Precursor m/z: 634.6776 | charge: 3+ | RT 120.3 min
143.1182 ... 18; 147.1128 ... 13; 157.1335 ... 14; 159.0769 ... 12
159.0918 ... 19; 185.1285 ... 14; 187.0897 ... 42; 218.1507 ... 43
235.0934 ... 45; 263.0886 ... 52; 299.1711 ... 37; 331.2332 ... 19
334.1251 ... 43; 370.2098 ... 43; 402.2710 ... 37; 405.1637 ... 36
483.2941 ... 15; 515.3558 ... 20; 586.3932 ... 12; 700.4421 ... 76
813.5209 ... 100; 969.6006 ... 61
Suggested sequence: MMAAIESAQGVLNALAIAK
Match confidence: 0.99
Close rivals: none in contention
Matched intensity: 88%
Source protein: Citrate lyase subunit beta (citE, A0AAX1K3W3)
Residues: 124-142
Neutral mass: 1901.011 Da
Residues the ladder does not order: I5-Q9, G10-V11
Marked peaks:
143.1182 ... 18 n/a; 147.1128 ... 13 y1; 157.1335 ... 14 int(AI-28); 159.0769 ... 12 int(SA)
159.0918 ... 19 n/a; 185.1285 ... 14 int(AI); 187.0897 ... 42 n/a; 218.1507 ... 43 y2
235.0934 ... 45 a2; 263.0886 ... 52 b2; 299.1711 ... 37 int(LNA); 331.2332 ... 19 y3
334.1251 ... 43 b3; 370.2098 ... 43 int(NALA); 402.2710 ... 37 y4; 405.1637 ... 36 b4
483.2941 ... 15 n/a; 515.3558 ... 20 y5; 586.3932 ... 12 y6; 700.4421 ... 76 y7
813.5209 ... 100 y8; 969.6006 ... 61 y10

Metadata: The sample material stems from Streptococcus mutans serotype C. Experimental condition: material: cytoplasmic membrane; medium: Terleckyj defined medium; genotype: sfp deletion. Proteins were cut into peptides with trypsin. Source instrument: Q Exactive HF.